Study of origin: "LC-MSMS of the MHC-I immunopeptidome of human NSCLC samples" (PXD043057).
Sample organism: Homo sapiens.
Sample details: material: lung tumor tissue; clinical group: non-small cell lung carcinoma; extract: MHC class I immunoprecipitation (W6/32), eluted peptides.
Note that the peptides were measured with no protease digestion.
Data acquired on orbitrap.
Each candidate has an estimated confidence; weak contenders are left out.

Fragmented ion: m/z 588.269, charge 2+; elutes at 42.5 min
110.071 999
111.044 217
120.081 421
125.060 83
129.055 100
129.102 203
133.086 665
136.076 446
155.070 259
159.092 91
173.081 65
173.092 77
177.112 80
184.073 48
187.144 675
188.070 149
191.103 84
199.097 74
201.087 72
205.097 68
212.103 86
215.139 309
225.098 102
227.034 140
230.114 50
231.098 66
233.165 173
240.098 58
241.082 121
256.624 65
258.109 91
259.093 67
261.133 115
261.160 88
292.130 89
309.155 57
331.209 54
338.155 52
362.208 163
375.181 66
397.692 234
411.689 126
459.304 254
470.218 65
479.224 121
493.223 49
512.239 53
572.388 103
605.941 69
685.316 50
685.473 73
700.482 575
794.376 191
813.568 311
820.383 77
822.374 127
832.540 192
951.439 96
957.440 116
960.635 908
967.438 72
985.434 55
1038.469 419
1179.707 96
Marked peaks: imm. H at 110.071, imm. F at 120.081, imm. Y at 136.076, b2 at 225.098, b4++ at 256.624, b5++ at 338.155, SMR internal at 375.181, b6++ at 411.689, b4 at 512.239, a6 at 794.376, b6 at 822.374, y7 at 951.439, y8 at 1038.469
Leading candidate: HSMRYFFTS
Assignment confidence: 99%
Modifications: none
Chemical formula: C54H74N14O14S
Calculated monoisotopic mass: 1174.5230 Da
Bonds covered: 5 of 8
Protein: HLA class I histocompatibility antigen, A alpha chain (HLA-A, P04439)
Neutral mass: 1174.523 Da